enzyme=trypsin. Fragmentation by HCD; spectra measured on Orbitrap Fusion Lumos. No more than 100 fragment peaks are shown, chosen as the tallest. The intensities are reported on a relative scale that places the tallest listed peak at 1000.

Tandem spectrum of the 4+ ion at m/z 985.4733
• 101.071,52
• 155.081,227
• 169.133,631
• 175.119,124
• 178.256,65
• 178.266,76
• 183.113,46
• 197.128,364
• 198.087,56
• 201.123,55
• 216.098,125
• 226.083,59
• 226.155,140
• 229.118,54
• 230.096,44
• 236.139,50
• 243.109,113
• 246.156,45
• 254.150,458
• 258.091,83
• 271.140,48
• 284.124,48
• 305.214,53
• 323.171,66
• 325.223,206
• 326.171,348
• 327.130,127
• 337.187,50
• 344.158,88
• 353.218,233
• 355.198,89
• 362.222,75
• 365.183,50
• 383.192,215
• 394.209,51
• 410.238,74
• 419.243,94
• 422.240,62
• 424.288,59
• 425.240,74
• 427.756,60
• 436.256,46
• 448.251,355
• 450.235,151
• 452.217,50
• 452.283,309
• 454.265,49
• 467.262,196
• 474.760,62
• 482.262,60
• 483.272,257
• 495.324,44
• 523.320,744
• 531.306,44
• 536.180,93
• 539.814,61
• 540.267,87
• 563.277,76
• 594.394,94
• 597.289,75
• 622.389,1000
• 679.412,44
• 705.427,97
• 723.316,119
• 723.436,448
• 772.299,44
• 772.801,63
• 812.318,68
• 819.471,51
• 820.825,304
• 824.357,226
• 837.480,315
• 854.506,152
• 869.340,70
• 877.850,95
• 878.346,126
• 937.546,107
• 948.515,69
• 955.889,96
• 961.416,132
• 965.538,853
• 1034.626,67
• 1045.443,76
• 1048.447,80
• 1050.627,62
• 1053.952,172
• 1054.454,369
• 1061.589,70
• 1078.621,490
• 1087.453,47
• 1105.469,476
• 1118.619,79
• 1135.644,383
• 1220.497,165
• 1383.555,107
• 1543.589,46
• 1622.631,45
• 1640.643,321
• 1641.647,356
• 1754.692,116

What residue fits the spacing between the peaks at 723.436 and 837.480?
Here the gap is 114.044, a match for asparagine (N) with its residue mass of 114.043.

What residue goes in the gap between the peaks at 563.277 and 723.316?
Gap of 160.039 observed, consistent with residue mass 160.031 for cysteine (C) with carbamidomethylation.

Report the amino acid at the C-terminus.
R, arginine.

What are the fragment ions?
101.071 [imm. Q], 155.081 [GP internal], 169.133 [PV-CO internal], 175.119 [y1], 183.113 [VT-H2O internal], 197.128 [PV internal], 198.087 [TN-H2O internal], 201.123 [VT internal], 216.098 [TN internal], 229.118 [VE internal], 230.096 [PC[+57.0215]-CO internal], 243.109 [NQ internal], 246.156 [y2], 254.150 [GPV internal], 258.091 [PC[+57.0215] internal], 271.140 [GVN internal], 305.214 [whole tag], 326.171 [PVE internal], 344.158 [TNQ internal], 353.218 [PVGV internal], 355.198 [SAPV internal], 383.192 [GPVE internal], 424.288 [a1], 425.240 [PVEV internal], 448.251 [y4], 452.283 [b1], 467.262 [PVGVN internal], 495.324 [a2], 523.320 [b2], 536.180 [PC[+57.0215]YD internal], 540.267 [PVEVD internal], 563.277 [y5], 594.394 [a3], 622.389 [b3], 705.427 [b4-H2O], 723.316 [y6], 723.436 [b4], 772.299 [y13++], 772.801 [y13++ iso1], 812.318 [y14-NH3++], 819.471 [b5-H2O], 820.825 [y14++], 824.357 [y7], 837.480 [b5], 869.340 [y15-NH3++], 877.850 [y15++], 878.346 [y15++ iso1], 937.546 [a6], 948.515 [b6-NH3], 955.889 [y17++], 961.416 [y8], 965.538 [b6], 1045.443 [y19-NH3++], 1048.447 [y9], 1050.627 [a7], 1053.952 [y19++], 1054.454 [y19++ iso1], 1061.589 [b7-NH3], 1078.621 [b7], 1087.453 [y10-H2O], 1105.469 [y10], 1118.619 [b8-NH3], 1135.644 [b8], 1220.497 [y11], 1383.555 [y12], 1543.589 [y13], 1622.631 [y14-H2O], 1640.643 [y14], 1641.647 [y14 iso1], 1754.692 [y15]

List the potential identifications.
[+304.2071]-FAVTNQIGPVEVDSAPVGVNPC[+57.0215]YDGSHTC[+57.0215]DTTAR
Certainty: confident
Next best: none found